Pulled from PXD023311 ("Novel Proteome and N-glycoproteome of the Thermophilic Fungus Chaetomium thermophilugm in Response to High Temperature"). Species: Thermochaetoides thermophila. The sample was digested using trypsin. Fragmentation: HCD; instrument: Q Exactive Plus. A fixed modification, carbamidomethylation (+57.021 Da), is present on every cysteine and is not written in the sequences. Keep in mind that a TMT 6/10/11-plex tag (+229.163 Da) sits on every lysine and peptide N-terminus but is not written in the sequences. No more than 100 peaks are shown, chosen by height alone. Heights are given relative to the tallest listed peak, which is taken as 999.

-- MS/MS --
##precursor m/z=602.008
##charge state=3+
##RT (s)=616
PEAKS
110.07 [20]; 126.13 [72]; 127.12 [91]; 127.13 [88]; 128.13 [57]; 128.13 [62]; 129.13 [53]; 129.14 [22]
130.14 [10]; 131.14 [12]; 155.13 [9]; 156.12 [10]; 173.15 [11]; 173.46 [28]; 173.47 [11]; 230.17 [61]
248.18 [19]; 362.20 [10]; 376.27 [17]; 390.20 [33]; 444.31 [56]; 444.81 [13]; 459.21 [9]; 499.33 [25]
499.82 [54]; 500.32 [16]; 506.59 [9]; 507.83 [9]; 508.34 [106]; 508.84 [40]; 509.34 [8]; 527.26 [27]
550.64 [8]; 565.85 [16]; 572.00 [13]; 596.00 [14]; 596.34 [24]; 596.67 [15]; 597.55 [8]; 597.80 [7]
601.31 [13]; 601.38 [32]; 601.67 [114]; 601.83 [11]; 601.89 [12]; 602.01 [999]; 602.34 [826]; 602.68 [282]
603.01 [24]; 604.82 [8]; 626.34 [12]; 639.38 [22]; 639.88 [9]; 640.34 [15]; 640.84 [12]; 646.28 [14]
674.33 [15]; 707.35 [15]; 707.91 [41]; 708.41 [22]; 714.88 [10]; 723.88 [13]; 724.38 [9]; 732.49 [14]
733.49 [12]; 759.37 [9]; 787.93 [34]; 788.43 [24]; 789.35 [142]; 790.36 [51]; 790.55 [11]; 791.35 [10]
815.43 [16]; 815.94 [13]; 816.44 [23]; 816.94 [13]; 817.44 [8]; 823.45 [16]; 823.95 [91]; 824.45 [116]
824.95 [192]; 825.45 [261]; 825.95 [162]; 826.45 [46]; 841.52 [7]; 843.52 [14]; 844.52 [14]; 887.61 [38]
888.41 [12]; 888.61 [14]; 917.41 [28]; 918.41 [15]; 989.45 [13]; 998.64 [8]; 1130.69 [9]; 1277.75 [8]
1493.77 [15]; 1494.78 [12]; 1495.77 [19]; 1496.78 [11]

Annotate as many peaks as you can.
110.07 imm H; 126.13 tag reporter; 127.12 tag reporter; 127.13 tag reporter; 128.13 tag reporter; 128.13 tag reporter; 129.13 tag reporter; 129.14 tag reporter; 130.14 tag reporter; 131.14 tag reporter; 230.17 whole tag; 362.20 a1; 376.27 y1; 390.20 b1; 444.31 y4 2+; 444.81 y4 2+ 13C; 459.21 b5 2+; 499.82 y5-NH3 2+; 500.32 y5-NH3 2+ 13C; 508.34 y5 2+; 508.84 y5 2+ 13C; 509.34 y5 2+ 13C2; 527.26 b2; 565.85 y6 2+; 596.00 precursor-H2O 3+; 596.34 precursor-NH3 3+; 596.67 precursor-NH3 3+ 13C; 602.01 precursor 3+; 602.34 precursor 3+ 13C; 602.68 precursor 3+ 13C2; 603.01 precursor 3+ 13C3; 639.38 y7 2+; 639.88 y7 2+ 13C; 674.33 b3; 707.91 y8 2+; 708.41 y8 2+ 13C; 714.88 b8 2+; 789.35 b4; 790.36 b4 13C; 790.55 y3; 791.35 b4 13C2; 887.61 y4; 888.61 y4 13C; 917.41 b5; 918.41 b5 13C; 998.64 y5-NH3; 1130.69 y6; 1277.75 y7

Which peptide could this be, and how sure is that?
1. CHFDQPGKK (very high, 99%)

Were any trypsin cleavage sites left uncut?
Cleavage did not occur after K8; the total is 1.

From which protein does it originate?
60S ribosomal protein L13 (CTHT_0045000, G0S992, Chaetomium thermophilum), residues 24 to 32.

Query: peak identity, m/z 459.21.
Identity of m/z 459.21: b5 2+ - the first 5 residues (CHFDQ), charge 2+.

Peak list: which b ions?
b1, b2, b3, b4, b5 and b8.